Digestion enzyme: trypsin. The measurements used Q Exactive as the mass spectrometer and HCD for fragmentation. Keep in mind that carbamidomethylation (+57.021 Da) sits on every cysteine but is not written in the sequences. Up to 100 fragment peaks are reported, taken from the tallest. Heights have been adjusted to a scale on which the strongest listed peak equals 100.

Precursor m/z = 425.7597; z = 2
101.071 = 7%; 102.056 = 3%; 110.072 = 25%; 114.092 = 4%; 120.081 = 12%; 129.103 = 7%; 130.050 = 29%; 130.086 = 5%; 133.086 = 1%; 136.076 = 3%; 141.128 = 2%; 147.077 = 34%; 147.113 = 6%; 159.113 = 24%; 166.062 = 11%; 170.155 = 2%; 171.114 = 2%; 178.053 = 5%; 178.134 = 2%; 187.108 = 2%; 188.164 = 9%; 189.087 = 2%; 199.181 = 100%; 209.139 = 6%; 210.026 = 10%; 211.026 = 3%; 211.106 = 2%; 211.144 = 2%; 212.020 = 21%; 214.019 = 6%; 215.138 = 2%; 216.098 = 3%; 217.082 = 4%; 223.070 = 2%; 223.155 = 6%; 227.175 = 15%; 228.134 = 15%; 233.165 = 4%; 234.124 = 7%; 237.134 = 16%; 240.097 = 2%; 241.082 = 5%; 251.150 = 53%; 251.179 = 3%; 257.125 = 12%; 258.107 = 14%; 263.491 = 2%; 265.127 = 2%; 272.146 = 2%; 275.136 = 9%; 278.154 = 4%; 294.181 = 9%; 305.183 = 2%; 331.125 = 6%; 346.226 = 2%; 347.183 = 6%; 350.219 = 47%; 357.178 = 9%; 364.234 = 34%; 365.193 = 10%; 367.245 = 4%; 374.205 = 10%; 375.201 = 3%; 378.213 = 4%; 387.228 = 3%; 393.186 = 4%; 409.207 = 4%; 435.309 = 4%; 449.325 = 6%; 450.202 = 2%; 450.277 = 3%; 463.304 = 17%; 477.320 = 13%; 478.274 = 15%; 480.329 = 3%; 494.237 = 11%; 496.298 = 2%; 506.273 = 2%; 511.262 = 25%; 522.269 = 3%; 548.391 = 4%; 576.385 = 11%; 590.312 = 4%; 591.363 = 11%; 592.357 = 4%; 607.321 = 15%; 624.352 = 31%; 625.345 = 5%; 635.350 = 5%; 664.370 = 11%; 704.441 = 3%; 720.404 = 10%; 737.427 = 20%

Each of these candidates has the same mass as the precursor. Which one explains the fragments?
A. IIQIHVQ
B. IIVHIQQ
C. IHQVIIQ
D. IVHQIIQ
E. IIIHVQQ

The answer is E.

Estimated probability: 99%
Identified fragments: Q immonium (101.071), H immonium (110.072), y1-NH3 (130.050), y1 (147.077), a2 (199.181), internal HV-CO (209.139), internal IH-CO (223.155), b2 (227.175), internal VQ (228.134), internal HV (237.134), internal IH (251.150), y2-H2O (257.125), y2-NH3 (258.107), y2 (275.136), internal IHV (350.219), y3-NH3 (357.178), internal IIH (364.234), internal HVQ (365.193), y3 (374.205), a4 (449.325), internal IIHV (463.304), b4 (477.320), internal IHVQ (478.274), y4-NH3 (494.237), y4 (511.262), a5 (548.391), b5 (576.385), y5-NH3 (607.321), y5 (624.352), b6 (704.441), y6-NH3 (720.404), y6 (737.427)